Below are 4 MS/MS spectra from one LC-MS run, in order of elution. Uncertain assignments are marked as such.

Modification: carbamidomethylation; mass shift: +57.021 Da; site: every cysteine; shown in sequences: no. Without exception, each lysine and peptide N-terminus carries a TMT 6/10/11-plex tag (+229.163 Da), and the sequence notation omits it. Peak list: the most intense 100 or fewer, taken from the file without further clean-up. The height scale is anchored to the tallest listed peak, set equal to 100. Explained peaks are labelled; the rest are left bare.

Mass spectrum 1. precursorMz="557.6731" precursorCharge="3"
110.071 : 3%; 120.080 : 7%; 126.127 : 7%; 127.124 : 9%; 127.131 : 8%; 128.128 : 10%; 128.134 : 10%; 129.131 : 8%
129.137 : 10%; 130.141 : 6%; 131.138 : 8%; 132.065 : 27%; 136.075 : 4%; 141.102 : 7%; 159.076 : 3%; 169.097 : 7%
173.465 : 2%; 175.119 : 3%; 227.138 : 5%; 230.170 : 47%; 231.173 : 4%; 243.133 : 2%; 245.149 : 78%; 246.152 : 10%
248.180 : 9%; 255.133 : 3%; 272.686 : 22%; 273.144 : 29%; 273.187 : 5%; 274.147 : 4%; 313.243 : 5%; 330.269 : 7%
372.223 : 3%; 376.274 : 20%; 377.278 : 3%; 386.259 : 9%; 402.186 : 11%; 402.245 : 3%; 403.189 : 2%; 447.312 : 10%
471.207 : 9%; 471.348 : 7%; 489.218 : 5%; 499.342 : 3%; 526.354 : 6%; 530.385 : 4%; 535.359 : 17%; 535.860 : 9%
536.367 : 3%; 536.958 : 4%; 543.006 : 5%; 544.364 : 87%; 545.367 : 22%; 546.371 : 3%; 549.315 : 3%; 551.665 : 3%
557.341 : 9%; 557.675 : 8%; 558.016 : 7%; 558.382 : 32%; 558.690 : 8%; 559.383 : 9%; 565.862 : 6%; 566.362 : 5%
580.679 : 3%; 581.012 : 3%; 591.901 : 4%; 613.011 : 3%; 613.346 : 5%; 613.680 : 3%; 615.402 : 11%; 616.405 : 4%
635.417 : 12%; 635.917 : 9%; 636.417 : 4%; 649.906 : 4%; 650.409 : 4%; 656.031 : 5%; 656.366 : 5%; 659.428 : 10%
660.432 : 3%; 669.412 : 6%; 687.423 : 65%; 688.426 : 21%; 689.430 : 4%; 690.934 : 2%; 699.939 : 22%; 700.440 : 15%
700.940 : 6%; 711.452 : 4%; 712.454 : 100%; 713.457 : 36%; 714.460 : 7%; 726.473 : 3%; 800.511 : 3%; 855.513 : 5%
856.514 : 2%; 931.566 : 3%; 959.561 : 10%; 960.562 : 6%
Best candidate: none found

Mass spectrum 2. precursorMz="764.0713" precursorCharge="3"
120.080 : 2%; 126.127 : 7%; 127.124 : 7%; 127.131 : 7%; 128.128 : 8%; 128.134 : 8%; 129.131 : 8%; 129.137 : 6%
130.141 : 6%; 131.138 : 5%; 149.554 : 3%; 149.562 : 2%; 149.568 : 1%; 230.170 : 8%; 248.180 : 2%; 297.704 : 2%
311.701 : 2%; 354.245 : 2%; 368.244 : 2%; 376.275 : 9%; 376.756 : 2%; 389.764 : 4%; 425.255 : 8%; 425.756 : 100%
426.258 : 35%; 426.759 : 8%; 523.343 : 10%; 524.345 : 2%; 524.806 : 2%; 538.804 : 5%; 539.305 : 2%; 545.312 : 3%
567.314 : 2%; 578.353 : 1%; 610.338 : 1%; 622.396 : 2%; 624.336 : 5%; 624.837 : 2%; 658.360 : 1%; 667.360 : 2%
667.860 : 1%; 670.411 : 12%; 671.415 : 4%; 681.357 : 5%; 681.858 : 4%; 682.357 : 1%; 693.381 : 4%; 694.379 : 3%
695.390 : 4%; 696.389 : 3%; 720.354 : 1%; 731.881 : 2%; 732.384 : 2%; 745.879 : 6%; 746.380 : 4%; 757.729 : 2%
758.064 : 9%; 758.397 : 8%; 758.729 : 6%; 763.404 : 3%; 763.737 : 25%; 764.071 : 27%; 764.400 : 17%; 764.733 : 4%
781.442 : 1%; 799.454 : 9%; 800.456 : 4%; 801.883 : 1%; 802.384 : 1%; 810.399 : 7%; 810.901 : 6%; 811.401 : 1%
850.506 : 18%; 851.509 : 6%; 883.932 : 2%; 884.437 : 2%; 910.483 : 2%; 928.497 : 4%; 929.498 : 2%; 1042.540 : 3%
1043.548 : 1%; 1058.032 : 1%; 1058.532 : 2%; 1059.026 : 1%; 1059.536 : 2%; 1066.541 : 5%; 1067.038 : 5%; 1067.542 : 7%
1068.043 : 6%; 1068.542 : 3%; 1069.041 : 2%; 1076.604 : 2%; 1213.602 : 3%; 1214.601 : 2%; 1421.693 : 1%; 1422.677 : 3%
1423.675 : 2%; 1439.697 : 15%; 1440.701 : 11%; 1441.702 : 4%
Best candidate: no reliable match

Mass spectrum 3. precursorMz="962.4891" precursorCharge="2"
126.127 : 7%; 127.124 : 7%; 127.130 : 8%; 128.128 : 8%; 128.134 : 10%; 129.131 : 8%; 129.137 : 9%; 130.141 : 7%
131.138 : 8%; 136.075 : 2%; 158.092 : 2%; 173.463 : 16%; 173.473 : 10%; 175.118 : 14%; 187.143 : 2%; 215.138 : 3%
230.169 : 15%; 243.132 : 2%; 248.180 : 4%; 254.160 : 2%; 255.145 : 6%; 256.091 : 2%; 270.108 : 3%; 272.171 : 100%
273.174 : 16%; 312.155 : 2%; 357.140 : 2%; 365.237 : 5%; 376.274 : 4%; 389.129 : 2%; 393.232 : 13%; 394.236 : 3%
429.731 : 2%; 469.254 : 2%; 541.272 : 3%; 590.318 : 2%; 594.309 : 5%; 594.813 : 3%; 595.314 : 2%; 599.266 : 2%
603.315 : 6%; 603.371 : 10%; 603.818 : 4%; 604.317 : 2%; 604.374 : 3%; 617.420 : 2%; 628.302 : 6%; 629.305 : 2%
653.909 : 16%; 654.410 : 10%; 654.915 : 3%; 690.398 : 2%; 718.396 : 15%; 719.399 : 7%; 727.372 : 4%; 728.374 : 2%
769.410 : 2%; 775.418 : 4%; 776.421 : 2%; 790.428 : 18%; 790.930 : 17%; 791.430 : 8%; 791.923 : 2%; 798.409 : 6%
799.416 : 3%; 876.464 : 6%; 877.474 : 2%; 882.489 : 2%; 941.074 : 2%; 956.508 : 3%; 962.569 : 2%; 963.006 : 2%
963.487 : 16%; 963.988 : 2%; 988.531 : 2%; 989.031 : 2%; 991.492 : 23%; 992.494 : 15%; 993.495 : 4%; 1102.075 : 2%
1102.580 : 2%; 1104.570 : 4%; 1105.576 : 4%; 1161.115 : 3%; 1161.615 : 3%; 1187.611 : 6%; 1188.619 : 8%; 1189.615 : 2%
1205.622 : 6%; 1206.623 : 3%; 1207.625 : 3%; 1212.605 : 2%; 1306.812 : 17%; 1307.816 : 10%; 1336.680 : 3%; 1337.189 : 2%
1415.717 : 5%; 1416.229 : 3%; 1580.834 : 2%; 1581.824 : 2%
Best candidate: no reliable match

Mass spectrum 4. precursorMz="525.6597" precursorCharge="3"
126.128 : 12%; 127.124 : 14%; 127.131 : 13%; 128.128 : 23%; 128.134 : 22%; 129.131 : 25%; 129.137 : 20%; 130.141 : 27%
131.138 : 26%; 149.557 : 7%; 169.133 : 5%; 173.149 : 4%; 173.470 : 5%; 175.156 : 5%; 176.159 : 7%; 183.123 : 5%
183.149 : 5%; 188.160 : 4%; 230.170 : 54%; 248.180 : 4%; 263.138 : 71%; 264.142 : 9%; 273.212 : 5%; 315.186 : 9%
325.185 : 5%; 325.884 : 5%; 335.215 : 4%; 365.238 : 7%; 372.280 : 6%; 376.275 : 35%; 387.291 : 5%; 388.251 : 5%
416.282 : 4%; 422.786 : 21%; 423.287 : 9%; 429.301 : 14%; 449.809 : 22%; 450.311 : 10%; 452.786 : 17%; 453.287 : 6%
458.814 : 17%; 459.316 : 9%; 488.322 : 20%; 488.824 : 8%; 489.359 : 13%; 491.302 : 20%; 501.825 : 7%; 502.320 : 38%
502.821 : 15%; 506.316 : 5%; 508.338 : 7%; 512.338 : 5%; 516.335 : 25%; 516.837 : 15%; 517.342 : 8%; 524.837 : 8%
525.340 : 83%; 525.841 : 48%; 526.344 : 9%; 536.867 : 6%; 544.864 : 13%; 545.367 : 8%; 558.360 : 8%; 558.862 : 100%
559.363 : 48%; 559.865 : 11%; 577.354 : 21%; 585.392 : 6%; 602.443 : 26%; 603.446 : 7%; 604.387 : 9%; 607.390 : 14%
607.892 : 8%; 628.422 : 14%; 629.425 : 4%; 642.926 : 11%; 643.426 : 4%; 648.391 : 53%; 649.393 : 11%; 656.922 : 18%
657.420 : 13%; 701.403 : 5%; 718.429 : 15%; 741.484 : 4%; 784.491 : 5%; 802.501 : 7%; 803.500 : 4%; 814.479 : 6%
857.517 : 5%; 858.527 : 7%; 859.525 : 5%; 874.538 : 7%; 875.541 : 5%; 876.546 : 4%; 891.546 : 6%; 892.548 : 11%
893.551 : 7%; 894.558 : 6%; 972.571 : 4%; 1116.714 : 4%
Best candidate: unassigned

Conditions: The sample comes from Thermochaetoides thermophila. Conditions of this sample: strain: CGMCC 3.17990; material: mycelium; medium: CCM medium; time: 3 days growth; temperature: 30, 50 and 55 °C mixed in one TMT set; fraction: 16. Digestion was done with trypsin. Spectra from Q Exactive Plus, fragmentation method HCD.